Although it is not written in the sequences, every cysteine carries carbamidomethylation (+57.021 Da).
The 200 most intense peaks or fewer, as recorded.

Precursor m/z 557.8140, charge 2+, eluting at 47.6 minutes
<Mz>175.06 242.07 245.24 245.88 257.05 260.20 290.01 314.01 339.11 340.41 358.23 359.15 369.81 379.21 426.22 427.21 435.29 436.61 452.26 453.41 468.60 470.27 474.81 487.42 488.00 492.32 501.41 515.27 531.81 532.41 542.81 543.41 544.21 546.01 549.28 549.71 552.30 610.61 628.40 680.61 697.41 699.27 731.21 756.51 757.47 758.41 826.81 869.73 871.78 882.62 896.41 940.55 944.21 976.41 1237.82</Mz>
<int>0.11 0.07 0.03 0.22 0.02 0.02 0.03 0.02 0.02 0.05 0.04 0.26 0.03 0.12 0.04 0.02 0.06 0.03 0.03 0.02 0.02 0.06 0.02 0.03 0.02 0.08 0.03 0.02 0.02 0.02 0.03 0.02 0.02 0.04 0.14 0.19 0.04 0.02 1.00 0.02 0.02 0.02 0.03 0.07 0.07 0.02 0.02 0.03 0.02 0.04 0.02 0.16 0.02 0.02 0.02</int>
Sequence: MNLKPLQDR (prob. 99%)
Chemical formula: C47H83N15O14S
Calculated monoisotopic mass: 1113.5965 Da
Precursor error: +15.2 ppm
Intensity explained: 67%
Cleavages seen: 7 of 8
Species: Desulfonema magnum
Precursor neutral mass: 1113.613 Da
Stretches of unproven order: P5-L6
Explained peaks:
- y1, 175.06
- y2, 290.01
- y5, 628.40
- y6, 756.51
- y6²⁺, 379.21
- y7, 869.73
- y7²⁺, 435.29
- y8²⁺, 492.32
- b2, 245.88
- b3, 359.15
- b4, 487.42
- b6, 697.41
- b8, 940.55
- b4-NH3, 470.27
- parent-NH3²⁺, 549.71

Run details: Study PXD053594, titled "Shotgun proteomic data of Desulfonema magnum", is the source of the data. Taxonomy: Desulfonema magnum str. Montpellier. The study asks how the sulfate-reducing Desulfobacteraceae family achieves its broad substrate range, using proteogenomics of six representative species grown on many substrates. This dataset holds shotgun proteomes of Desulfonema magnum cells grown with different single organic substrates (aliphatic acids and aromatic compounds), one run per substrate here. Experimental condition: material: cells; medium: 3-phenylpropanoate; extract: whole-cell lysate, in-solution tryptic digest (shotgun). For digestion, trypsin was used. Note that the instrument was Bruker Daltonics amaZon series. MS2 resolution: low (0.5 m/z tolerance).